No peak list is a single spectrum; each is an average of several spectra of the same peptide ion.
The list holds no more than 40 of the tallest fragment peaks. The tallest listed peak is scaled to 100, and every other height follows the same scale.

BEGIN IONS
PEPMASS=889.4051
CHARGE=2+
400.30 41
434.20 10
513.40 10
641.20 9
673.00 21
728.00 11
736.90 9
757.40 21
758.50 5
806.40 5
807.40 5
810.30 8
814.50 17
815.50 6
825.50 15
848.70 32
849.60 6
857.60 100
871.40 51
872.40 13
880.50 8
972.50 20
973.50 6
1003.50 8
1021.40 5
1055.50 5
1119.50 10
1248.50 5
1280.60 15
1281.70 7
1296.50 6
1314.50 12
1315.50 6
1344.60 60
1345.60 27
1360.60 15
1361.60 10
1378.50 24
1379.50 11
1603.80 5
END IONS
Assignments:
1344.60 y12
871.40 y8
400.30 y3
1345.60 y12+i
1378.50 b13
673.00 y12^2
757.40 y6
972.50 y9
814.50 y7
1360.60 b13-18
872.40 y8+i
1379.50 b13+i
728.00 y13-18^2
1119.50 y10
513.40 y4
434.20 b4
736.90 y13^2
641.20 b6-18
810.30 y14^2
880.50 parent-18^2
1003.50 b10-18
973.50 y9+i
815.50 y7+i
758.50 y6+i
1021.40 b10
1603.80 b15
806.40 b7
1248.50 b12-17
Candidates:
- TGM[Oxidation]QPQM[Oxidation]TGGPM[Oxidation]LPQR [99%]
PTMs: oxidation on M3, oxidation on M7 and oxidation on M12
Chemical formula: C71H120N22O25S3
Explained intensity: 67%
Cleavages seen: 11 of 15
Protein: Actin cytoskeleton-regulatory complex protein pan1 (pan1, Q10172)
Order not fixed by the main ion series: T1-G2, P5-Q6, P11-M12, P14-Q15

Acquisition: Taxonomy: Schizosaccharomyces pombe. Fragmentation: CID. Fragment tolerance: 0.5 m/z.